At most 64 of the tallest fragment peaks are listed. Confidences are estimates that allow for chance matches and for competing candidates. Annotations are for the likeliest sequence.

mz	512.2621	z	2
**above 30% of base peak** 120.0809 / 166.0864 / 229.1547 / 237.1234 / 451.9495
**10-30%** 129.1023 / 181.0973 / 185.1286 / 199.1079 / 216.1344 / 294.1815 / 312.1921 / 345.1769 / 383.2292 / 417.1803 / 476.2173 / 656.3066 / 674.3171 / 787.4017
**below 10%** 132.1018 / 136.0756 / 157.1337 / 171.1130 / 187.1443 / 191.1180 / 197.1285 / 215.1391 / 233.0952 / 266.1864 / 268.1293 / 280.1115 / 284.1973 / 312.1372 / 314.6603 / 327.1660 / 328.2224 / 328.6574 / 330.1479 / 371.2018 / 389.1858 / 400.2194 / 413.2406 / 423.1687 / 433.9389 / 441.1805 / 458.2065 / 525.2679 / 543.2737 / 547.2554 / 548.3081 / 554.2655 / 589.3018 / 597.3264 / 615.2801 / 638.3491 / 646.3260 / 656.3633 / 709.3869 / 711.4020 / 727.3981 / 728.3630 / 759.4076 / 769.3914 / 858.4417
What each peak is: 166.09 y1 +F, 237.12 y2 +A, 548.31 y5 +PTI, 216.13 b2 +SK, 345.18 b3 +E, 476.22 b4 +M, 674.32 b6 +PT, 787.40 b7 +I, 858.44 b8 +A, 199.11 b2-NH3, 327.17 b3-H2O, 458.21 b4-H2O, 656.31 b6-H2O, 328.66 b6-H2O++, 769.39 b7-H2O, 646.33 a6, 759.41 a7, 157.13 int IA-CO, 185.13 int IA, 187.14 int TI-CO, 197.13 int TI-H2O, 215.14 int TI, 294.18 int PTI-H2O, 312.14 int MPT-H2O, 312.19 int PTI, 330.15 int MPT, 383.23 int PTIA, 389.19 int KEM, 120.08 imm F
Suggested sequence: SKEMPTIAF
Match confidence: 99%
Other candidates: none close
Theoretical neutral mass: 1022.5107 Da
Precursor error: -1.0 ppm
Intensity explained: 61%
Bonds covered: 6 of 8
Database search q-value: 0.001
Neutral mass: 1022.510 Da

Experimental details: organism=Caenorhabditis elegans. Sample details: strain: syp-4::ha(ie29); gfp::cosa-1(meIs8); genotype: HA-tagged SYP-4, GFP-tagged COSA-1; material: meiotic nuclei from germline; time: young adult (48 hours after L1); medium: peptone-enriched nematode growth medium with E. coli OP50; treatment: bait: anti-HA antibody (SYP-4::HA); extract: anti-HA immunoprecipitation, in-gel digestion. Proteolytic enzyme: chymotrypsin.